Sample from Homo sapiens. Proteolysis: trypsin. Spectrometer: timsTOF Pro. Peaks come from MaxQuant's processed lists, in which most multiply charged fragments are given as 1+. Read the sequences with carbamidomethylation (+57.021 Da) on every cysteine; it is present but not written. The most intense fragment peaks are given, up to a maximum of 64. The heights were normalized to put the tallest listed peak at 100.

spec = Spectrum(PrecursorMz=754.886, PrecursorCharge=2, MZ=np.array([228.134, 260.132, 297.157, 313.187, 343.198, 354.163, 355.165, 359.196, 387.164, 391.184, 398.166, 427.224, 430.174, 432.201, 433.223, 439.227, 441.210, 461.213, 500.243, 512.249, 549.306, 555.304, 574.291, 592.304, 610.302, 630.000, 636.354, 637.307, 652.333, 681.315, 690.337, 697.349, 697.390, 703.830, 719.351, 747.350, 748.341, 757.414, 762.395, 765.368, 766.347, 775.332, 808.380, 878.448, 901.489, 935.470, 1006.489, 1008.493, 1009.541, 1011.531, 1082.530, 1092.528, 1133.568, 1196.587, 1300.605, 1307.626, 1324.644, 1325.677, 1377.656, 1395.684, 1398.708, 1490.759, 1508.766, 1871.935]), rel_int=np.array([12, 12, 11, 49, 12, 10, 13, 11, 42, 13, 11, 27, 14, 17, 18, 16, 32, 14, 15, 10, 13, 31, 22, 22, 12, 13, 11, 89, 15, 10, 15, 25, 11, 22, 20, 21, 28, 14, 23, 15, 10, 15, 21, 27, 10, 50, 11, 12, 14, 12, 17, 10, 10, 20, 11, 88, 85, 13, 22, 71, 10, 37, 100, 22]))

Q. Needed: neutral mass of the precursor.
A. (m/z − 1.00728) × 2 = 1507.757 Da.

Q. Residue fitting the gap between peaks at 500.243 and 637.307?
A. The match is histidine (H): gap 137.064, residue mass 137.059.

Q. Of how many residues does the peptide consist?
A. Number of residues: 14.

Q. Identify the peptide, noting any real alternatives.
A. IAQNFGLQHLSSGH (99%)

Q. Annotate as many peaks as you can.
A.
313.187 b3
387.164 y4
427.224 b4
461.213 internal AQNF
500.243 y5
574.291 b5
637.307 y6
747.350 y7-H2O
748.341 y7-NH3
765.368 y7
878.448 y8
935.470 y9
1009.541 b9
1082.530 y10
1196.587 y11
1307.626 y12-NH3
1324.644 y12
1377.656 y13-H2O
1395.684 y13
1508.766 p